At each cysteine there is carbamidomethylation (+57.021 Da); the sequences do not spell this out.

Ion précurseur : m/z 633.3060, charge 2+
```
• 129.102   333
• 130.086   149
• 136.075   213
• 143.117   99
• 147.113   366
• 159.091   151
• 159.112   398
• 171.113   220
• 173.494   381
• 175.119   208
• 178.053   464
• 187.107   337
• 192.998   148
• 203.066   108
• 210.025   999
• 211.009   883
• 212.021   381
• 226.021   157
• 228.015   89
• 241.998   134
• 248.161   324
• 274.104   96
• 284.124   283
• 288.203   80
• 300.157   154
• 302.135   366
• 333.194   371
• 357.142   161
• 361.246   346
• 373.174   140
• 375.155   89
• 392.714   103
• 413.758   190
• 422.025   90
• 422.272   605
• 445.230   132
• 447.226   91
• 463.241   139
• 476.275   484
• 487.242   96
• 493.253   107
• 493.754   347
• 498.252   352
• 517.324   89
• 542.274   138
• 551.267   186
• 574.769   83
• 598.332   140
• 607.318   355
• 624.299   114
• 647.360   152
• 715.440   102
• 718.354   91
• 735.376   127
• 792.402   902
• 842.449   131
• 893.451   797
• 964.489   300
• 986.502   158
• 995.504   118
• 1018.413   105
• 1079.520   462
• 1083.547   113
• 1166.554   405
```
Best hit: VSDATGQMN[Deamidated]LTK (prob. 0.99)
PTMs: deamidation on N9
Formula: C51H88N14O21S
Theoretical neutral mass: 1264.5969 Da
Cleavages seen: 11 of 11
Protein's organism: Mus musculus
Annotated peaks:
- 792.402: y_7
- 893.451: y_8
- 476.275: y_4
- 1079.520: y_10
- 1166.554: y_11
- 159.112: a_2
- 147.113: y_1
- 302.135: b_3
- 607.318: y_5
- 361.246: y_3
- 187.107: b_2
- 129.102: y_1-H2O
- 248.161: y_2
- 964.489: y_9
- 284.124: b_3-H2O
- 130.086: y_1-NH3
- 373.174: b_4
- 735.376: y_6
- 624.299: precursor-H2O++
- 203.066: int SD
- 274.104: int SDA
- 447.226: y_8++
- 718.354: y_6-NH3
- 375.155: int SDAT
- 574.769: y_11-H2O++

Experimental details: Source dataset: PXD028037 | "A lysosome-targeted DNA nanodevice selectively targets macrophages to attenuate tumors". Source organism: Mus musculus. The proteins had been digested by trypsin. Acquisition: HCD on Orbitrap Fusion Lumos.